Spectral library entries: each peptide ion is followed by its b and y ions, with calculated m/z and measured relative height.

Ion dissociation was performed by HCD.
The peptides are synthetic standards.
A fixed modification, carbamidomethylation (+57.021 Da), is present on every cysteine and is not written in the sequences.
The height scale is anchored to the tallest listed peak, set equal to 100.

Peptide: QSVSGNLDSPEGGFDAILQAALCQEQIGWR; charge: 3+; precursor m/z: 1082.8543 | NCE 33
  175.119/43% y1
  216.098/8% b2
  315.166/12% b3
  330.185/2% y5²⁺
  361.198/21% y2
  402.198/5% b4
  418.220/94% y3
  531.304/36% y4
  538.751/3% y8²⁺
  573.263/8% b6
  659.362/28% y5
  686.347/6% b7
  788.405/25% y6
  801.374/19% b8
  888.406/21% b9
  916.464/35% y7
  985.458/6% b10
  1076.494/100% y8
  1114.501/10% b11
  1189.578/75% y9
  1228.544/8% b13
  1260.615/85% y10
  1331.652/69% y11
  1459.711/33% y12
  1490.639/4% b15
  1561.677/20% b16
  1572.795/27% y13
  1674.761/6% b17
  1685.879/4% y14
  1787.845/3% b18

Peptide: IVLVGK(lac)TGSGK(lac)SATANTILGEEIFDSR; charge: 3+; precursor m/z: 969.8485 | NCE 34
  175.119/17% y1
  213.160/60% b2
  262.151/66% y2
  326.244/39% b3
  377.178/9% y3
  425.312/6% b4
  482.334/3% b5
  524.246/13% y4
  637.330/14% y5
  682.450/9% b6
  766.373/18% y6
  783.497/3% b7
  895.416/13% y7
  952.437/100% y8
  1065.521/82% y9
  1178.605/21% y10
  1184.688/4% b11
  1279.653/12% y11
  1393.696/17% y12
  1464.733/8% y13
  1565.781/5% y14
  1723.850/3% y16

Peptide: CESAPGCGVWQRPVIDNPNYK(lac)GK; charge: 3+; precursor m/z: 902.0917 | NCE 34
  147.113/14% y1
  204.134/39% y2
  404.250/100% y3
  567.314/37% y4
  681.357/10% y5
  736.896/8% y12²⁺
  778.409/74% y6
  800.926/7% y13²⁺
  892.452/70% y7
  893.965/32% y14²⁺
  972.010/31% y16²⁺
  1007.479/22% y8
  1080.536/17% y18²⁺
  1120.563/73% y9
  1316.684/30% y11
  1472.786/10% y12
  1600.844/4% y13
  1786.923/8% y14

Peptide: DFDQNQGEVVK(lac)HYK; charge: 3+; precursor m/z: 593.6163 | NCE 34
  147.113/24% y1
  263.103/63% b2
  310.176/37% y2
  373.713/7% y5²⁺
  378.130/16% b3
  423.248/11% y6²⁺
  447.235/76% y3
  516.280/15% y8²⁺
  580.309/6% y9²⁺
  637.330/20% y10²⁺
  647.351/85% y4
  701.360/5% y11²⁺
  746.420/70% y5
  758.873/21% y12²⁺
  845.488/69% y6
  974.531/24% y7
  1031.552/100% y8
  1159.611/8% y9
  1273.654/22% y10

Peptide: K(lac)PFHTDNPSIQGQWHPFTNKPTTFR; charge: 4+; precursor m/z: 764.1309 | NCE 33
  175.119/11% y1
  298.176/7% b2
  311.171/9% y5²⁺
  322.187/2% y2
  399.693/7% b6²⁺
  423.235/4% y3
  445.245/3% b3
  456.714/34% b7²⁺
  505.241/15% b8²⁺
  524.283/8% y4
  548.757/13% b9²⁺
  582.303/8% b4
  604.825/14% y10²⁺
  621.336/60% y5
  673.354/11% y11²⁺
  697.334/2% b17³⁺
  714.701/4% y18³⁺
  749.430/5% y6
  766.394/7% y12²⁺
  798.378/10% b6
  830.423/5% y13²⁺
  858.934/44% y14²⁺
  863.473/6% y7
  912.421/65% b7
  922.963/23% y15²⁺
  964.521/8% y8
  979.505/28% y16²⁺
  1023.021/17% y17²⁺
  1045.498/2% b17²⁺
  1071.548/6% y18²⁺
  1096.506/18% b9
  1111.589/9% y9
  1128.569/10% y19²⁺
  1153.043/3% b19²⁺
  1208.642/100% y10
  1345.701/14% y11

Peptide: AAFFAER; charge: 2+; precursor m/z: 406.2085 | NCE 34
  143.081/19% b2
  175.119/57% y1
  261.637/1% y4²⁺
  290.150/3% b3
  304.162/8% y2
  375.199/65% y3
  522.267/100% y4
  669.336/61% y5
  740.373/12% y6

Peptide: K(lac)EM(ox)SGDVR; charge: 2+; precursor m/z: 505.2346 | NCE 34
  175.119/16% y1
  274.187/100% y2
  330.166/21% b2
  446.236/7% y4
  477.201/12% b3
  533.268/27% y5
  680.303/39% y6
  736.282/6% b6
  809.346/31% y7